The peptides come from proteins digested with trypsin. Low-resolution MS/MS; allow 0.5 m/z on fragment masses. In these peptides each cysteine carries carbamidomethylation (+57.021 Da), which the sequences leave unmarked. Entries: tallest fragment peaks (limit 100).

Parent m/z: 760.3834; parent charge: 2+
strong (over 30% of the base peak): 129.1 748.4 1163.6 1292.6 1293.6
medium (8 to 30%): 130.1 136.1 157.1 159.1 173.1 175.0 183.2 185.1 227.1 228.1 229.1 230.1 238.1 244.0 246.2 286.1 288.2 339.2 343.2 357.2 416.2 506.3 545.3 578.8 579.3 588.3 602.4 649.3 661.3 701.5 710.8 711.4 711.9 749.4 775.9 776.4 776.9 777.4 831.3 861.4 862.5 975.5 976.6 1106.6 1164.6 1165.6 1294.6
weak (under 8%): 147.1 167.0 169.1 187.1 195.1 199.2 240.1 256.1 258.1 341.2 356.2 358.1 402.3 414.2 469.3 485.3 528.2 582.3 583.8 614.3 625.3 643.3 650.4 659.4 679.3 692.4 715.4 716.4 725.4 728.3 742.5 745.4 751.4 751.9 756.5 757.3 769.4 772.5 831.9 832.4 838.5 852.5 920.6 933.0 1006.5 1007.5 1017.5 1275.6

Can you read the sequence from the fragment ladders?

A neutral mass of 1518.752 Da follows from the precursor at m/z 760.3834 with charge 2+.

Series: y; read from: C-terminus; start: water plus a proton (19.018):
y1 175.0: +156.0 = R
y ion 506.3: +331.3 = a gap that this step does not resolve
y ion 649.3: +143.0 = a gap that this step does not resolve
y ion 748.4: +99.1 = V
y ion 861.4: +113.0 = L/I
y ion 975.5: +114.1 = N
y ion 1106.6: +131.1 = M
y ion 1163.6: +57.0 = G
y ion 1292.6: +129.0 = E
What is left from the last y ion to MH+: 227.2 = a gap (could be A + R, or K/Q + V, or L/I + N, in either order)

b series, read from the N-terminus, beginning at a proton (1.007):
b2 228.1: +227.1 = a gap (could be A + R, or K/Q + V, or L/I + N, in either order)
b3 357.2: +129.1 = E
b4 414.2: +57.0 = G
b5 545.3: +131.1 = M
b6 659.4: +114.1 = N
b7 772.5: +113.1 = L/I

What the steps support is <gap 227.1>EGMNLV<gap 143.0><gap 331.3>R; they leave the rest open. I and L are not distinguished.

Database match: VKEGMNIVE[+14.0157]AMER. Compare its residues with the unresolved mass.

227.1 Da is VK, whose residues add up to 227.163.
143.0 Da is E[+14.0157], whose residues add up to 143.058.
331.3 Da is AME, whose residues add up to 331.120.
Total: 1518.753 Da calculated, 1518.752 Da from the precursor.

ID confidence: 0.85
Assigned peaks:
157.1: y1-H2O
175.0: y1
228.1: b2
339.2: b3-H2O
357.2: b3
358.1: b3 iso1
414.2: b4
506.3: y4
528.2: b5-NH3
545.3: b5
582.3: y10 2+
649.3: y5
650.4: y5 iso1
659.4: b6
710.8: y12 2+
748.4: y6
749.4: y6 iso1
751.4: precursor-H2O 2+
772.5: b7
861.4: y7
975.5: y8
976.6: y8 iso1
1106.6: y9
1163.6: y10
1164.6: y10 iso1
1275.6: y11-NH3
1292.6: y11
1293.6: y11 iso1